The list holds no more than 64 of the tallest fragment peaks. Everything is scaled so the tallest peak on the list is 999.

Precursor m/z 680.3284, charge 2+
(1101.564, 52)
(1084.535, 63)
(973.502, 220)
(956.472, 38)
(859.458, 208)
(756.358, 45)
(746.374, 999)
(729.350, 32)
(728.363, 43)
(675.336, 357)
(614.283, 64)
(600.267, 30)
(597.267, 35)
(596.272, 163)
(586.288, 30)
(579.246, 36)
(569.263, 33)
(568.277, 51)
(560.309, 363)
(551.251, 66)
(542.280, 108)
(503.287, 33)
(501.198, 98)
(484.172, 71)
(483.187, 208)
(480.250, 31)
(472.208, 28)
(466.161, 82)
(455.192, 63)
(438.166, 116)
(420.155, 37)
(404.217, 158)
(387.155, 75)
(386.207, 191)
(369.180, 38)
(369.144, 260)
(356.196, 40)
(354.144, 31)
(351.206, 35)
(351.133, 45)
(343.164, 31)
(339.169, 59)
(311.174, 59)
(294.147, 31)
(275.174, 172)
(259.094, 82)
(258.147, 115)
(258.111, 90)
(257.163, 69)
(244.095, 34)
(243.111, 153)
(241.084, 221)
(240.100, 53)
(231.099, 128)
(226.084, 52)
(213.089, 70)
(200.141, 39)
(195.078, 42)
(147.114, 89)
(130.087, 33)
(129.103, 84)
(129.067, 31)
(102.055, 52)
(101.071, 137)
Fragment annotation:
- y1, 147.114
- y2, 275.174
- y3, 404.217
- y4, 503.287
- y5, 560.309
- y6, 675.336
- y7, 746.374
- y8, 859.458
- y9, 973.502
- y10, 1101.564
- b2, 259.094
- b3, 387.155
- b4, 501.198
- b5, 614.283
- y1-H2O, 129.103
- y1-NH3, 130.087
- y2-H2O, 257.163
- y2-NH3, 258.147
- y3-H2O, 386.207
- y7-H2O, 728.363
- y7-NH3, 729.350
- y9-NH3, 956.472
- y10-NH3, 1084.535
- y10-H2O²⁺, 542.280
- b2-H2O, 241.084
- b3-H2O, 369.144
- b4-H2O, 483.187
- b4-NH3, 484.172
- b5-H2O, 596.272
- a1, 102.055
- a2, 231.099
- a5, 586.288
- internal-EQ-H2O, 240.100
- internal-QN, 243.111
- internal-ADG, 244.095
- internal-EQ, 258.111
- internal-ADGV, 343.164
- internal-QNI, 356.196
- immonium Q, 101.071
Peptide candidates:
1) EEQNIADGVEQK	0.99
Elemental formula: C55H90N16O24
Calculated mass: 1358.6314 Da
Mass error: +8.0 ppm
Matched intensity: 82%
Neutral mass: 1358.642 Da
Order not shown by the fragments: none

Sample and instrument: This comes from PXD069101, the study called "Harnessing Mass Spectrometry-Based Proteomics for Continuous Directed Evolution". The sample under study is from Saccharomyces cerevisiae. The sample: method: nano C18 LC, Orbitrap Fusion DDA, label-free. The proteins underwent trypsin digestion. Which fragmentation method? HCD.